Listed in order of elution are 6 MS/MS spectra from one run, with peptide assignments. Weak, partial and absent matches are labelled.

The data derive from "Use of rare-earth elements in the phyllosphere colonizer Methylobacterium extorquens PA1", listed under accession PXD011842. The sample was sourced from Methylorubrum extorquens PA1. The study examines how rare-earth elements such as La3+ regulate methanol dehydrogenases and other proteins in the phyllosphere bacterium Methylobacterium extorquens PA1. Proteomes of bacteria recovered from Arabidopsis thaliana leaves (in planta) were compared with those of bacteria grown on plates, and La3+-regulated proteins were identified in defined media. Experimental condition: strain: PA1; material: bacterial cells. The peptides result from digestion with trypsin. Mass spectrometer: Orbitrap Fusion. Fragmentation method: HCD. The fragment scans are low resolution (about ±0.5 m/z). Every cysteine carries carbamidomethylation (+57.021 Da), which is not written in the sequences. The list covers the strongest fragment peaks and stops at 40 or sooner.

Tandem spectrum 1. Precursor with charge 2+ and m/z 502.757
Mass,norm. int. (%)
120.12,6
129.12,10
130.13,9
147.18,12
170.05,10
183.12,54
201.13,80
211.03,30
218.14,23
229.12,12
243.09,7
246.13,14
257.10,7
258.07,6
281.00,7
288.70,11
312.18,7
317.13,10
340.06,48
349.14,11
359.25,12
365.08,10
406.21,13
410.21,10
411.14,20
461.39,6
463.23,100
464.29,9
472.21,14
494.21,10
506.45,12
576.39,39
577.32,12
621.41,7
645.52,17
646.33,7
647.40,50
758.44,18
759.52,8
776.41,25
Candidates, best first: {"EVEALGGMAK": 0.99}
Modifications: none
Order not fixed by the main ion series: E1-V2
Fragment annotation: y1-H2O 129.12 | y1 147.18 | a2 201.13 | b2-H2O 211.03 | y2 218.14 | b2 229.12 | y6 2+ 288.70 | b3-H2O 340.06 | y3 349.14 | y4 406.21 | b4-H2O 411.14 | y5 463.23 | y5 isotope 464.29 | y6 576.39 | y6 isotope 577.32 | y7 647.40 | y8 776.41

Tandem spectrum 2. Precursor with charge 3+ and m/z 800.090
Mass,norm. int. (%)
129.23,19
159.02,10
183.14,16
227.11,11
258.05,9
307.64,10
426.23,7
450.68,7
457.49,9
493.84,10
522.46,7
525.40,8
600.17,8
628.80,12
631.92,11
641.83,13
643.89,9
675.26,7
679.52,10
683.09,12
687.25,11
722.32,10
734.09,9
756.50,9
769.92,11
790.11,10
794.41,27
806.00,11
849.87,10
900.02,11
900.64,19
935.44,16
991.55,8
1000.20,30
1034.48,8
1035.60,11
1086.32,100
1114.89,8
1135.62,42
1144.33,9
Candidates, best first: {"KVTAEAGCAIIGQTAELAPADRR": 0.90}
Modifications: only the fixed ones
Source protein: Thymidine phosphorylase (deoA, A0AAX3W9F8)
Residues: 141-163
Protein's organism: Methylorubrum extorquens
Order not fixed by the main ion series: G7-I11, G12-A18, P19-D21
Fragment annotation: y5 2+ 307.64 | b6 600.17 | b13-NH3 2+ or b13-H2O 2+ 641.83 | precursor-H2O 3+ 794.41 | y17 2+ 900.02 | y18 2+ 935.44 | y19 2+ 1000.20 | b21 2+ 1034.48 | y20 2+ 1035.60 | y21 2+ 1086.32 | b11 1114.89 | y22 2+ 1135.62

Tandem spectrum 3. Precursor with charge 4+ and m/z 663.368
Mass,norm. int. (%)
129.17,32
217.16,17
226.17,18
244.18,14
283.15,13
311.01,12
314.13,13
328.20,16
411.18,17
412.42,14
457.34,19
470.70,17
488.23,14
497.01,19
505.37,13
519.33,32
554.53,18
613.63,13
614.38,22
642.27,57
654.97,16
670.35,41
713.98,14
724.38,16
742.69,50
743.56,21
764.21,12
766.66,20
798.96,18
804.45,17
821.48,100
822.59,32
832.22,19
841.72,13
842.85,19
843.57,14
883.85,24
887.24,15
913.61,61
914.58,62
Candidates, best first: {"GATALKAEPQSLGSIEALPFAKPEPK": 0.90}
Modifications: none
Source protein: Vitamin B12-dependent ribonucleotide reductase (KEC54_06265, A0AAX3WK31)
Residues: 1169-1194
Protein's organism: Methylorubrum extorquens
Order not fixed by the main ion series: G1-A2, T3-Q10, L12-G13, S14-L18, P19-E24, P25-K26
Fragment annotation: b2 129.17 | y2 244.18 | y13 2+ 713.98 | y14 2+ or b8 742.69 | y15 2+ 798.96 | y24 3+ 841.72 | y16 2+ 842.85 | y8 913.61

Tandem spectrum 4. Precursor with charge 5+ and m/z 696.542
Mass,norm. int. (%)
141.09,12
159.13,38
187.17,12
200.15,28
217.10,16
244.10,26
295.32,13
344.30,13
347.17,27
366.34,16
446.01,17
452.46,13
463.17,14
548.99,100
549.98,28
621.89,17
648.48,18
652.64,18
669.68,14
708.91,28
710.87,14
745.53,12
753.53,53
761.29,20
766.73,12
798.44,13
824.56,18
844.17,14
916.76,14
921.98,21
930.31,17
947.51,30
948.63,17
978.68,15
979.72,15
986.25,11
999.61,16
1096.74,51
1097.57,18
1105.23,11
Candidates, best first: {"DANGVVVHNEDREIMTDMDQLPFVTSVYKR": 0.60}
Fragment annotation: a2 159.13 | b2 187.17 | y9 2+ 548.99 | y5 652.64 | y11 2+ 669.68 | y6 753.53 | y8 999.61 | y9 1096.74 | y9 isotope 1097.57

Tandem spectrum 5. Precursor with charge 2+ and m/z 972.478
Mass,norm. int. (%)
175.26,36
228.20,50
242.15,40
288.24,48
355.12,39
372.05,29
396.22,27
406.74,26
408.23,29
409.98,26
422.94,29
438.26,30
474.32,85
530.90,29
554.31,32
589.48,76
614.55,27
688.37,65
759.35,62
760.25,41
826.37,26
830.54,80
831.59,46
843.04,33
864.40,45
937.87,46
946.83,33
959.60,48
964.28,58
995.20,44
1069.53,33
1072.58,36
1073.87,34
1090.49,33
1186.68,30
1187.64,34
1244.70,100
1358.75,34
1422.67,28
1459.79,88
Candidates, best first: {"GALNETNGDLEAAVDWLR": 0.99}
Modifications: none
Source protein: Elongation factor Ts (tsf, A9W4G4)
Residues: 25-42
Protein's organism: Methylorubrum extorquens
Order not fixed by the main ion series: G1-L3, N4-E5
Fragment annotation: y1 175.26 | b3 242.15 | y2 288.24 | y3 474.32 | y4 589.48 | y5 688.37 | y6 759.35 | y7 830.54 | y7 isotope 831.59 | y8 959.60 | y9 1072.58 | y10 1187.64 | y11 1244.70 | y12 1358.75 | y13 1459.79

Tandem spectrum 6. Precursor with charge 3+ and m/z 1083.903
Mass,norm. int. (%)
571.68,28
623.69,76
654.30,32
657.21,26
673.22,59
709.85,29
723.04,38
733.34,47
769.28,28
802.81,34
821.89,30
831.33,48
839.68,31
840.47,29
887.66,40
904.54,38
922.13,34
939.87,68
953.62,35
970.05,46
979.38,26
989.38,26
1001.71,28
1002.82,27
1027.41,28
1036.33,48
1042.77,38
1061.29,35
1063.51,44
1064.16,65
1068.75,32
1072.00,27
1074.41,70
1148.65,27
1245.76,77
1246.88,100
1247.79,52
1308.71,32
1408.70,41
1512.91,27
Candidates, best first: {"KVTGFTNTEEEAVGLTEVVPFLVEDELKR": 0.90}
Modifications: none
Order not fixed by the main ion series: K1-T6, N7-E10, E11-A12, V13-T16, E17-V18, L22-R29
Fragment annotation: b12 2+ 654.30 | b16 2+ 839.68 | b18 2+ 953.62 | y8 1001.71 | y19 2+ 1072.00 | y9 1148.65 | y10 1245.76 | y23 2+ 1308.71